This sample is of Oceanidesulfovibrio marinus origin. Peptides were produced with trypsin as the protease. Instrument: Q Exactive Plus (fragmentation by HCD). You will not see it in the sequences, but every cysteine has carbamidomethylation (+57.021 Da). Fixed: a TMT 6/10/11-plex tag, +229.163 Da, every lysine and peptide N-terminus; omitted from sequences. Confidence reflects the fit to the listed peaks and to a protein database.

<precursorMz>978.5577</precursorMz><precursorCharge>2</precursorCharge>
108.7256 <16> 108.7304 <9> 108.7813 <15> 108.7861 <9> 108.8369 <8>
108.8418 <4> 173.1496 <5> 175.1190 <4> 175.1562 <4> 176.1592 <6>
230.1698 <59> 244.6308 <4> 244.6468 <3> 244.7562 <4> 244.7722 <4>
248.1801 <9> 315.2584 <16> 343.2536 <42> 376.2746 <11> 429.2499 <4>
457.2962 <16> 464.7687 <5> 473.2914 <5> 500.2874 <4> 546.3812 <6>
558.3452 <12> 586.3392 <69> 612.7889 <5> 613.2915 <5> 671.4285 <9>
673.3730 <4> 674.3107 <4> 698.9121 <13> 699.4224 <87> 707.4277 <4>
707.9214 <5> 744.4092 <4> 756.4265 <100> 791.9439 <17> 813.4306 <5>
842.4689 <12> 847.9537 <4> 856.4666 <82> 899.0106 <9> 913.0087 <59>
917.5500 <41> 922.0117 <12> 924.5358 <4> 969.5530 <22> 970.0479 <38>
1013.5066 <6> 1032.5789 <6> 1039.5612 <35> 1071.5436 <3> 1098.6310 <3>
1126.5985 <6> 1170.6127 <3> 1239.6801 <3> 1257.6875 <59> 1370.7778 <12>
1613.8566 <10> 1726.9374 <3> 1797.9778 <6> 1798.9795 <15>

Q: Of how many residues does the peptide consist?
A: The peptide is 13 residues long.

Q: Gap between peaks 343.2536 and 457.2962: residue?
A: A residue mass of 114.0429, that of asparagine (N), matches the observed gap of 114.0426.

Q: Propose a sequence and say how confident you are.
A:
#1 LNELPQDKDAEIL (99%)

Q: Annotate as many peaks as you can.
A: y6 (917.5500); y7 (1032.5789); y9 (1257.6875); y10 (1370.7778); y12 (1613.8566); b1 (343.2536); b2 (457.2962); b3 (586.3392); b4 (699.4224); b6 (924.5358); b7 (1039.5612); b8(2+) (698.9121); b9(2+) (756.4265); b10(2+) (791.9439); b11(2+) (856.4666); b12(2+) (913.0087); y9-18 (1239.6801); b11-17(2+) (847.9537); a1 (315.2584); a3 (558.3452); a4 (671.4285); precursor-18(2+) (969.5530); precursor-17(2+) (970.0479); int. DK (473.2914); int. KDAE (673.3730); int. PQDKD (813.4306); whole tag (230.1698)

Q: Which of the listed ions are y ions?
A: y6, y7, y9, y10 and y12.

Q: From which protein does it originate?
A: Pyridine nucleotide-disulfide oxidoreductase (E8L03_03750, A0ABX6NCM5), residues 512 to 524 (shared; other genes: 1).